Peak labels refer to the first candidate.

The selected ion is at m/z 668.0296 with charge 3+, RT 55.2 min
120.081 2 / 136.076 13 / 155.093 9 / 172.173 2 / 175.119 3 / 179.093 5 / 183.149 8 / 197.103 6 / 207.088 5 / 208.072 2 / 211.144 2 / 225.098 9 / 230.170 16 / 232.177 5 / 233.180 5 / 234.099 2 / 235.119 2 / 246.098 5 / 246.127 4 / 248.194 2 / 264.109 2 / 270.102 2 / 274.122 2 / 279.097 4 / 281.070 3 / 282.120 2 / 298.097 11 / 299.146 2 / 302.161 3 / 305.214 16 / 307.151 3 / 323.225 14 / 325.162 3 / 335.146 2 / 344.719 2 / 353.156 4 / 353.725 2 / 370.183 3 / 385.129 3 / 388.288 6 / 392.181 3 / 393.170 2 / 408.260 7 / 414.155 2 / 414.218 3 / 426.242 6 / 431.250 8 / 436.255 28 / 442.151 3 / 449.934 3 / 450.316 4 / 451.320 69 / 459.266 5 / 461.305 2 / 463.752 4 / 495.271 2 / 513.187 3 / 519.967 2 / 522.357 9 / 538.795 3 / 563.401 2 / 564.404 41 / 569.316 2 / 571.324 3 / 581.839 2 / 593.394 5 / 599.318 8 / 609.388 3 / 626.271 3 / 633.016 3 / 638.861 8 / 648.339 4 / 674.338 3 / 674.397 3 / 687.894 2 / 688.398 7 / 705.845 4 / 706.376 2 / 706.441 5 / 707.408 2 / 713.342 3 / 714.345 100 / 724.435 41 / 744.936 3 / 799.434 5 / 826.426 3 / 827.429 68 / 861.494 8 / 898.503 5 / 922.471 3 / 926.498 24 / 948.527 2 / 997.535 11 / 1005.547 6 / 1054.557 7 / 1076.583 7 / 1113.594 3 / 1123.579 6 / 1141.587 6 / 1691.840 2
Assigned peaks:
mz,ion
136.076,imm(Y)
197.103,internal SH-28
207.088,internal SH-18
225.098,internal SH
246.127,internal C[+57.0215]L-28
264.109,internal GSH-18
270.102,internal HC[+57.0215]-28
274.122,internal C[+57.0215]L
279.097,internal YD
282.120,internal GSH
298.097,internal HC[+57.0215]
305.214,cleaved tag
353.156,internal AGSH
385.129,internal SHC[+57.0215]
392.181,internal YDL
408.260,a1
431.250,y4^2
436.255,b1
442.151,internal GSHC[+57.0215]
451.320,y1
538.795,y7^2
564.404,y2
571.324,a2
599.318,b2
707.408,y3-17
714.345,b3
724.435,y3
799.434,a4
827.429,b4
861.494,y4
898.503,a5
926.498,b5
948.527,y5
997.535,b6
1005.547,y6
1054.557,b7
1076.583,y7
1113.594,a8
1123.579,b8-18
1141.587,b8
Call: [+304.2071]-MYDLVAGSHC[+57.0215]LK[+304.2071] [99%]
Modifications: a TMTpro tag on the N-terminus, carbamidomethylation on C10 and a TMTpro tag on K12; Chemical formula: C76[13C]14H146N18[15N]4O24S2; Theoretical neutral mass: 2001.0673 Da; Error: -0.2 ppm

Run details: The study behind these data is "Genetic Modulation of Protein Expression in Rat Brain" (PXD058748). Source species: Rattus norvegicus. Digestion of the proteins employed trypsin. MS2 spectra: HCD, acquired on Orbitrap Fusion.